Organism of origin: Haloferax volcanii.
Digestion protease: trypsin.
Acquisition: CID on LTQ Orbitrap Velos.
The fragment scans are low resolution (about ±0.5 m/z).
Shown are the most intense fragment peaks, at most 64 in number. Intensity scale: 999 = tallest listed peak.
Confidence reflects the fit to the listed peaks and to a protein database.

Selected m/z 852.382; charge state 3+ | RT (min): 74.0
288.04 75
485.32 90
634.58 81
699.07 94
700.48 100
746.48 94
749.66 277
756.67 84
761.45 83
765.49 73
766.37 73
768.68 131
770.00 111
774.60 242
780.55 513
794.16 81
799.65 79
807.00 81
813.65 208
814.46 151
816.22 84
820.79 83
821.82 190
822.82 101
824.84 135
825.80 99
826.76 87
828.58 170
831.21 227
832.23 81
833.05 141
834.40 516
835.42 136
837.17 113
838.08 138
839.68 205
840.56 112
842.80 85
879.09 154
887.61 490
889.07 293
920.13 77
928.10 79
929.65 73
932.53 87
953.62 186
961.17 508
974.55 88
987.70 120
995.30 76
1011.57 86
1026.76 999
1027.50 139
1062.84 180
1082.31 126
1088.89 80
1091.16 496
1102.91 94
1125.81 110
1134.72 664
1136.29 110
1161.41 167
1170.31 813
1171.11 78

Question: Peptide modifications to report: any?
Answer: Yes. What should be reported: oxidation on M7.

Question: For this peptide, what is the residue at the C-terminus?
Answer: Arginine, symbol R.

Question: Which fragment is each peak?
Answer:
485.32 → y(9)^2
634.58 → y(12)^2 +NAL
699.07 → y(13)^2 +E
749.66 → y(14)^2 +T
887.61 → y(16)^2 +FE
961.17 → y(17)^2 +M[Oxidation]
1026.76 → y(18)^2 +M
1091.16 → y(19)^2 +E
1134.72 → y(20)^2 +S
1170.31 → y(21)^2 +A
780.55 → y(21)^3
288.04 → b(3) +SEA
794.16 → b(14)^2

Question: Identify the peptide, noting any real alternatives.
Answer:
1) SEASEMM[Oxidation]FETENALHEGTVLTGR [85%]
2) SEASEM[Oxidation]MFETENALHEGTVLTGR [15%]

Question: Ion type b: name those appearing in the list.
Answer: b3 and b14.